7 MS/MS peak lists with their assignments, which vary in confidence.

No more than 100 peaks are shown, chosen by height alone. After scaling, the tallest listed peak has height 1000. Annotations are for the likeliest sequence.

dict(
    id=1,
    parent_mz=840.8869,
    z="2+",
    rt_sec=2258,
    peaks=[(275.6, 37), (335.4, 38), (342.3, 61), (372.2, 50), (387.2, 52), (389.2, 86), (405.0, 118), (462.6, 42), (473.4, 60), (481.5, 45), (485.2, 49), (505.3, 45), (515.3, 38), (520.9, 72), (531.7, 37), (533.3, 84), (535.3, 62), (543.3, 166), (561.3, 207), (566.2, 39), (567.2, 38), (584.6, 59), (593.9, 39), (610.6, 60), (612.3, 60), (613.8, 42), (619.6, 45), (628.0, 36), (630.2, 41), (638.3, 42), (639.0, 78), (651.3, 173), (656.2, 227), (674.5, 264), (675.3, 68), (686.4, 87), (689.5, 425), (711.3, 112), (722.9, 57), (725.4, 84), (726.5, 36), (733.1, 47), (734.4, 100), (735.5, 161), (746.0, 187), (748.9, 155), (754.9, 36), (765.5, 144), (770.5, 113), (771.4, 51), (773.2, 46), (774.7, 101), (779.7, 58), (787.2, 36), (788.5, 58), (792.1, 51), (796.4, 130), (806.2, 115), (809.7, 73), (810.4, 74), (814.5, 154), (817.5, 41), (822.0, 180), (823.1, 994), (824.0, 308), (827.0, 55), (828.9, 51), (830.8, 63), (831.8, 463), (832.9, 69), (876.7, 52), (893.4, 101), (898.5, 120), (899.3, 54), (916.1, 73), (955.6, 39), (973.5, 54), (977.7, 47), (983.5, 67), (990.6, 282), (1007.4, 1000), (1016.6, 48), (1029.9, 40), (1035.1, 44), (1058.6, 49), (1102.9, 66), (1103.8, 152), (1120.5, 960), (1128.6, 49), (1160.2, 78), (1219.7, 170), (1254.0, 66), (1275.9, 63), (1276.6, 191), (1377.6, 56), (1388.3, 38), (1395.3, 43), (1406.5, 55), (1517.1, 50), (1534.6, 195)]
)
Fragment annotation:
389.2 → y3 +NQK
651.3 → y5 +FD
765.5 → y6 +N
893.4 → y7 +Q
1007.4 → y8 +N
1120.5 → y9 +I
1219.7 → y10 +V
1276.6 → y11 +G
639.0 → y11^2
1377.6 → y12 +T
689.5 → y12^2
754.9 → y13^2 +M
561.3 → b6
674.5 → b7 +I
1534.6 → b14
372.2 → y3-NH3
746.0 → y13-H2O^2
387.2 → b4-H2O
543.3 → b6-H2O
656.2 → b7-H2O
898.5 → b9-H2O
533.3 → a6
831.8 → parent-H2O^2
675.3 → b7 13C
Top hit: N(deam)GMTGVINQNFDNQK - 99%

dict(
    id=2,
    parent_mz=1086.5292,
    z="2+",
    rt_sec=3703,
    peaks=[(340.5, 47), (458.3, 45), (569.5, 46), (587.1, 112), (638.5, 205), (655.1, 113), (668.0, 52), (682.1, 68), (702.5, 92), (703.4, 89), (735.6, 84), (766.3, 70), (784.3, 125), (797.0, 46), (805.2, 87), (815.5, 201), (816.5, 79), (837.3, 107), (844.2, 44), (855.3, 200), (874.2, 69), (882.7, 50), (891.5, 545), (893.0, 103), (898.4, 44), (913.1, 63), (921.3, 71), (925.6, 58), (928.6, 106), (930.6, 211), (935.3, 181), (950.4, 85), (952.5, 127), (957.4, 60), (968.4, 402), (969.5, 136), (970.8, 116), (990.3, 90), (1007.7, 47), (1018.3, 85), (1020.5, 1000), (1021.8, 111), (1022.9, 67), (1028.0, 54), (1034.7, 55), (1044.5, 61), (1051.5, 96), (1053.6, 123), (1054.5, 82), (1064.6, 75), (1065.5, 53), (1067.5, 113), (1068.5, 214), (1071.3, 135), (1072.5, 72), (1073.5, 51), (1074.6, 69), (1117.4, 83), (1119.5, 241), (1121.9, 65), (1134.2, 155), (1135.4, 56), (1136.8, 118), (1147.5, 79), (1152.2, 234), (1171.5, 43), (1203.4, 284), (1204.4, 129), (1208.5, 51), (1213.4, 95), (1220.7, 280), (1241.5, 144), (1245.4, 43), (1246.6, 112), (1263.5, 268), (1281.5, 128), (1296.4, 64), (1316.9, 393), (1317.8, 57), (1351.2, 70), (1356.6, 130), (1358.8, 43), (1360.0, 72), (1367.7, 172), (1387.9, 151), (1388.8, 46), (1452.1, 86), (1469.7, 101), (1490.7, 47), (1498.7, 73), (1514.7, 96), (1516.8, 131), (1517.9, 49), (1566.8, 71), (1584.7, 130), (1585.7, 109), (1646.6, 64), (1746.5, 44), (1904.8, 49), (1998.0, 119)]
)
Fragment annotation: no ion series assigned
Top hit: none found

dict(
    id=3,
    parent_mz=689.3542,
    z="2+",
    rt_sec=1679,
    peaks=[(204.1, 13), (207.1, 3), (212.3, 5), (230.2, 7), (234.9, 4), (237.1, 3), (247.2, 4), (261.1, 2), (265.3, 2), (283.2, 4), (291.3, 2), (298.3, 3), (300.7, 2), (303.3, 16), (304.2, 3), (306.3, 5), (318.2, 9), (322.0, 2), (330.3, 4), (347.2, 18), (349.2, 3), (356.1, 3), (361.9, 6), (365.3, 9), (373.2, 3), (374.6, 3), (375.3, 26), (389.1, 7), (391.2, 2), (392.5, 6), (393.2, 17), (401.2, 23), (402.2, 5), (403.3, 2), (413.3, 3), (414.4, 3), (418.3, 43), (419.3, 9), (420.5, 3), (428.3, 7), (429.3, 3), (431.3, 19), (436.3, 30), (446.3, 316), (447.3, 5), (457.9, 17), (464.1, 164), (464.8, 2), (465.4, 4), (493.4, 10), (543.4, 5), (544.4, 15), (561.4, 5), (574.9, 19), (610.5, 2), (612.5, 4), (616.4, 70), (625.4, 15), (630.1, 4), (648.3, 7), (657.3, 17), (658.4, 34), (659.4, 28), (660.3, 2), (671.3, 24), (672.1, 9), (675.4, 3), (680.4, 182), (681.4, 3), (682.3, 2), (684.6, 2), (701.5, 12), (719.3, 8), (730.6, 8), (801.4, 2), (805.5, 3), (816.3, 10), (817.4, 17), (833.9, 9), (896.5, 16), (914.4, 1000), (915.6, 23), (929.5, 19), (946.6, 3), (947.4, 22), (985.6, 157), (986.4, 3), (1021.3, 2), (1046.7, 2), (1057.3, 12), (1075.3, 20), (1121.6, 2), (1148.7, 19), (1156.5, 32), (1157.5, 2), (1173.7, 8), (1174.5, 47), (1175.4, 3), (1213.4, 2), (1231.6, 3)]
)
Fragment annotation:
914.4 → y9
985.6 → y10 +A
464.1 → b5
947.4 → b10
1174.5 → b12 +QV
375.3 → b4-H2O
446.3 → b5-H2O
1156.5 → b12-H2O
436.3 → a5
680.4 → parent-H2O^2
447.3 → b5-H2O 13C
915.6 → y9 13C
986.4 → y10 13C
1175.4 → b12 13C
Top hit: AGTYAPSAN(deam)IQVGK - 95%

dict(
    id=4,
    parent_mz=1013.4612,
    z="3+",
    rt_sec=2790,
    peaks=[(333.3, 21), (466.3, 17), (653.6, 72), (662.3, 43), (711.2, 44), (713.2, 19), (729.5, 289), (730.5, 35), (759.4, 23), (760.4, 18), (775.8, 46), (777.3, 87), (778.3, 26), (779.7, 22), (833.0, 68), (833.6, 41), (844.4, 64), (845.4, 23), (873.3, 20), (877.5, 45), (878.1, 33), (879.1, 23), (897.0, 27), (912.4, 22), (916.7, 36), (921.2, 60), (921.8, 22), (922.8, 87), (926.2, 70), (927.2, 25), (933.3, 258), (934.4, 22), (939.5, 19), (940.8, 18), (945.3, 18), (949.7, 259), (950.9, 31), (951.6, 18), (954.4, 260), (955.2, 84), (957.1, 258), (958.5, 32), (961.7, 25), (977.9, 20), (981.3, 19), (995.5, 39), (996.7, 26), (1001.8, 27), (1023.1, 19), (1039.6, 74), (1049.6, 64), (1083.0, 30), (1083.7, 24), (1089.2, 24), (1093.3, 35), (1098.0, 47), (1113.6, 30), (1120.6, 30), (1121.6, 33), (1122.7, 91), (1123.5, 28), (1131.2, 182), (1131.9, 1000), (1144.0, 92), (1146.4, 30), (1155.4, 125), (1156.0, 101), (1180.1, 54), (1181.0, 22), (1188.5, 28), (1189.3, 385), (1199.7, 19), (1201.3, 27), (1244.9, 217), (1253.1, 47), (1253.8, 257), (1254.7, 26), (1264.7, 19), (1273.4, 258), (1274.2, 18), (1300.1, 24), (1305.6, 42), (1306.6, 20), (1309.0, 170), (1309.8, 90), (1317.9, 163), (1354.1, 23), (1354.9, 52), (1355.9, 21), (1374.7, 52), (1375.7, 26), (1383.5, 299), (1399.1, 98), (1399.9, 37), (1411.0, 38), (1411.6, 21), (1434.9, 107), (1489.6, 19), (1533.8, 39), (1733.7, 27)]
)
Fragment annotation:
333.3 → y3 +DAK
729.5 → y7
844.4 → y8 +D
1120.6 → y10 +YI
1305.6 → y12 +GK
833.0 → y15^2 +N(deam)ED
954.4 → y18^2 +GGE
1039.6 → y20^2 +GL
1083.0 → y21^2 +S
1131.9 → y22^2 +P
1189.3 → y23^2 +D
1253.8 → y24^2 +E
1317.9 → y25^2 +Q
1399.1 → y26^2 +Y
1434.9 → y27^2 +A
957.1 → y27^3
662.3 → b6
777.3 → b7 +D
1188.5 → b12
1374.7 → b14 +GE
1489.6 → b15 +N(deam)
1733.7 → b17 +ED
1098.0 → b21^2
1155.4 → b22^2 +D
1411.0 → b27^2
1122.7 → y22-H2O^2
933.3 → y26^3 or a9
1244.9 → y24-H2O^2 or y24-NH3^2
1309.0 → y25-NH3^2 or y25-H2O^2
730.5 → y7 13C
778.3 → b7 13C
845.4 → y8 13C
1306.6 → y12 13C
1375.7 → b14 13C
Top hit: GIAYQEDPSGLGGEN(deam)EDGKYIDPLADDAK - 90%

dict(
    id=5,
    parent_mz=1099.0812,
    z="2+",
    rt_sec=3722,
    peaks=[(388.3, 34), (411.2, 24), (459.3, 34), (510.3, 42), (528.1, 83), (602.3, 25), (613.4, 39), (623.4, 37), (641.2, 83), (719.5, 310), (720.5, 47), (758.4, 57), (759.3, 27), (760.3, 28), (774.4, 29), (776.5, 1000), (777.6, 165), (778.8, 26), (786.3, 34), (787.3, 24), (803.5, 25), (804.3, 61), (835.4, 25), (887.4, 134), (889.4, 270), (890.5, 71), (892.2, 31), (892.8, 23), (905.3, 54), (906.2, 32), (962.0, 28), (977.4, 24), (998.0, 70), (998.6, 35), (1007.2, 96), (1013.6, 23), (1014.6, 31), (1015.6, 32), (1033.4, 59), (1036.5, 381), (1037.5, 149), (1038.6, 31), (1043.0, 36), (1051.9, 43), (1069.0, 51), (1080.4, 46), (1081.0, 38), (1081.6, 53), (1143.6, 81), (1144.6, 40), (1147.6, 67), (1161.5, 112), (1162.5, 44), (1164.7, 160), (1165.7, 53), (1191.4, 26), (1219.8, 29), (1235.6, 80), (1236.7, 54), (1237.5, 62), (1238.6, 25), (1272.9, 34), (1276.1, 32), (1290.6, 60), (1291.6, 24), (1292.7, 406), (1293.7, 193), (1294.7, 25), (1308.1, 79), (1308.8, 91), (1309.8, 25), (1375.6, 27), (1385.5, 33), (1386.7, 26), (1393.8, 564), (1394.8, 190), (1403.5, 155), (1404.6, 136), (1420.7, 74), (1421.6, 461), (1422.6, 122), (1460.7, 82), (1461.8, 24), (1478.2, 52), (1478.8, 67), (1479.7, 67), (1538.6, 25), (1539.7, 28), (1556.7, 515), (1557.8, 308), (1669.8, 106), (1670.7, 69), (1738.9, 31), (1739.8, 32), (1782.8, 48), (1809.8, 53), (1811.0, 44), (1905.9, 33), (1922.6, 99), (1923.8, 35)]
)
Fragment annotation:
388.3 → y3 +LQK
459.3 → y4 +A
719.5 → y6 +PY
776.5 → y7 +G
889.4 → y8 +L
1036.5 → y9 +F
1164.7 → y10 +Q
1235.6 → y11 +A
1292.7 → y12 +G
1393.8 → y13 +T
1556.7 → y14 +Y
1669.8 → y15 +L
835.4 → y15^2
1782.8 → y16 +L
1007.2 → y18^2 +N(deam)D
528.1 → b5
641.2 → b6 +L
804.3 → b7 +Y
905.3 → b8 +T
1033.4 → b10 +GA
1161.5 → b11 +Q
1308.8 → b12 +F
1421.6 → b13 +L
1478.8 → b14 +G
1738.9 → b16 +PY
1809.8 → b17 +A
758.4 → y7-H2O
1147.6 → y10-NH3
1375.6 → y13-H2O
1539.7 → y14-NH3
510.3 → b5-H2O
623.4 → b6-H2O
786.3 → b7-H2O
887.4 → b8-H2O
1015.6 → b10-H2O
1143.6 → b11-H2O
1290.6 → b12-H2O
1403.5 → b13-H2O
1460.7 → b14-H2O
1905.9 → b18-NH3
613.4 → a6
720.5 → y6 13C
777.6 → y7 13C
890.5 → y8 13C
906.2 → b8 13C
1037.5 → y9 13C
1144.6 → b11-H2O 13C
1162.5 → b11 13C
1165.7 → y10 13C
1236.7 → y11 13C
1293.7 → y12 13C
1309.8 → b12 13C
1394.8 → y13 13C
1422.6 → b13 13C
1479.7 → b14 13C
1557.8 → y14 13C
1670.7 → y15 13C
1739.8 → b16 13C
1811.0 → b17 13C
Top hit: LAN(deam)DLLYTGAQFLGPYALQK - 95%

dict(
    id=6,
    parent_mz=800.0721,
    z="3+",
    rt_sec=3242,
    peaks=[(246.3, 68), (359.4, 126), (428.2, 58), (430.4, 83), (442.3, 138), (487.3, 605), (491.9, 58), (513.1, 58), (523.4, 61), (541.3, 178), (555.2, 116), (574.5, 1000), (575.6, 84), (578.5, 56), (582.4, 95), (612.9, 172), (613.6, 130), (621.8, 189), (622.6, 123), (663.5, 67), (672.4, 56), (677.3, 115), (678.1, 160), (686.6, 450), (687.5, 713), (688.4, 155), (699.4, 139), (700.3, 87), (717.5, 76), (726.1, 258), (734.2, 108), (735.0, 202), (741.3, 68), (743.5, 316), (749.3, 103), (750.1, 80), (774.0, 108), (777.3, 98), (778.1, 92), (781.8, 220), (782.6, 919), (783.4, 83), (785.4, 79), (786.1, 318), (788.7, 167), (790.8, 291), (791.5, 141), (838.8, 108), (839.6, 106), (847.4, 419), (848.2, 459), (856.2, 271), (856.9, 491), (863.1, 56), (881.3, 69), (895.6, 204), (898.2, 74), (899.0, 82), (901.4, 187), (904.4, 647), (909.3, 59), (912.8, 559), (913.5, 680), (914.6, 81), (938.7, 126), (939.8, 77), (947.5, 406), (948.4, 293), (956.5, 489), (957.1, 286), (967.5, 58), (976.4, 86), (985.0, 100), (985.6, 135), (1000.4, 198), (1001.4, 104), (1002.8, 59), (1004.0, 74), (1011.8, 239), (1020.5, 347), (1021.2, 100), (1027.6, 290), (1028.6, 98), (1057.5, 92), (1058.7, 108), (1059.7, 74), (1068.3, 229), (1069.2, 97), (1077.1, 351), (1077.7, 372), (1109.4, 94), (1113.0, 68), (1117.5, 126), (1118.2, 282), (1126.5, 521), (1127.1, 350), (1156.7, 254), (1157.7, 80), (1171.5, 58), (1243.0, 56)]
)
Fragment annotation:
246.3 → y2 +VK
359.4 → y3 +I
430.4 → y4 +A
487.3 → y5 +G
574.5 → y6 +S
687.5 → y7 +I
913.5 → y9 +IL
1027.6 → y10 +N
1156.7 → y11 +Q(deam)
749.3 → y15^2
909.3 → y18^2 +GFD
582.4 → b6
786.1 → b8 +GF
901.4 → b9 +D
1000.4 → b10 +V
1057.5 → b11 +G
1171.5 → b12 +N
621.8 → b13^2 +A
686.6 → b14^2 +Q(deam)
743.5 → b15^2 +N
856.2 → b17^2 +IL
912.8 → b18^2 +I
956.5 → b19^2 +S
985.0 → b20^2 +G
1020.5 → b21^2 +A
1077.1 → b22^2 +I
1126.5 → b23^2 +V
895.6 → y9-H2O
612.9 → b13-H2O^2
847.4 → b17-H2O^2
947.5 → b19-H2O^2
575.6 → y6 13C
688.4 → y7 13C
914.6 → y9 13C
1001.4 → b10 13C
1028.6 → y10 13C
1157.7 → y11 13C
Top hit: GGHNTDGFDVGNAQ(deam)NILISGAIVK - 50%; or GGHNTDGFDVGNAQN(deam)ILISGAIVK - 45%
The doubt is over which residue is modified.

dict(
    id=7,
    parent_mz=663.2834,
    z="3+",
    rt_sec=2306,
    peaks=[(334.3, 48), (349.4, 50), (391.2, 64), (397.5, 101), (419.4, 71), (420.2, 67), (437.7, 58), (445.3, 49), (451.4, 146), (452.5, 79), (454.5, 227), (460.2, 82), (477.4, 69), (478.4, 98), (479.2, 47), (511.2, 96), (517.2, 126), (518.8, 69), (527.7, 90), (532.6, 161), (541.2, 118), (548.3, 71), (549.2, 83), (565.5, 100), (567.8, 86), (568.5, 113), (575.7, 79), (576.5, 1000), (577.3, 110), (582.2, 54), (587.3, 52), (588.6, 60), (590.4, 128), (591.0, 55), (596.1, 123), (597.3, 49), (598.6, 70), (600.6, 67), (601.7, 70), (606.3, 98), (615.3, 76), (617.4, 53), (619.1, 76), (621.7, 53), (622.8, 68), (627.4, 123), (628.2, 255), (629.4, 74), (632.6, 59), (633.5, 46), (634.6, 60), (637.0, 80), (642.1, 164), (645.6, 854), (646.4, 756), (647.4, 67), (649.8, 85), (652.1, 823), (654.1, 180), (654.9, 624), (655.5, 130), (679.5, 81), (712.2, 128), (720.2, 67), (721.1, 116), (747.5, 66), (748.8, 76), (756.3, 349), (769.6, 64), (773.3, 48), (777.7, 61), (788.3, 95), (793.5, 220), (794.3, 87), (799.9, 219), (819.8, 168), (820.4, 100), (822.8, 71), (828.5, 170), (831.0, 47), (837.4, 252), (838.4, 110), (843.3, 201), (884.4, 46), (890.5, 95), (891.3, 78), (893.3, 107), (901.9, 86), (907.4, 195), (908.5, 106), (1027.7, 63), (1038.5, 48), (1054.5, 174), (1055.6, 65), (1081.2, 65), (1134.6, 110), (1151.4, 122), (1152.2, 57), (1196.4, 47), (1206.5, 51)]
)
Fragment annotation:
451.4 → y3 +FER
793.5 → y6 +NNN
397.5 → y6^2
907.4 → y7 +N
454.5 → y7^2
1054.5 → y8 +F
576.5 → y9^2 +P
756.3 → y12^2 +ANC(pam)
334.3 → b3 +ADF
391.2 → b4 +G
478.4 → b5 +S
837.4 → b8 +ANC(pam)
419.4 → b8^2
541.2 → b10^2 +PF
655.5 → b12^2 +NN
548.3 → y4-NH3
890.5 → y7-NH3
1134.6 → y9-NH3
794.3 → y6 13C
838.4 → b8 13C
908.5 → y7 13C
1055.6 → y8 13C
Top hit: ADFGSANC(pam)PFNNNNFER - 70%

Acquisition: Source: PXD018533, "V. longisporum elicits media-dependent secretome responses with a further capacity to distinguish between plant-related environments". The sample is from Verticillium longisporum. The study compares the secreted proteins (exoproteome) of the vascular plant pathogen Verticillium longisporum grown in different media, including non-plant media, pectin-rich simulated xylem medium and xylem sap extracted from Brassica napus. Pre-grown mycelium was shifted into each medium for four days, and supernatant proteins were analysed by gel-based label-free LC-MS/MS. Conditions of this sample: strain: Vl43; material: culture supernatant (exoproteome); medium: simulated xylem medium; time: 4 days in test medium after 4 days pre-culture. Peptides were generated by digestion with trypsin. Instrument: LTQ Orbitrap Velos; fragmentation: CID. Expect fragment mass errors of up to 0.5 m/z.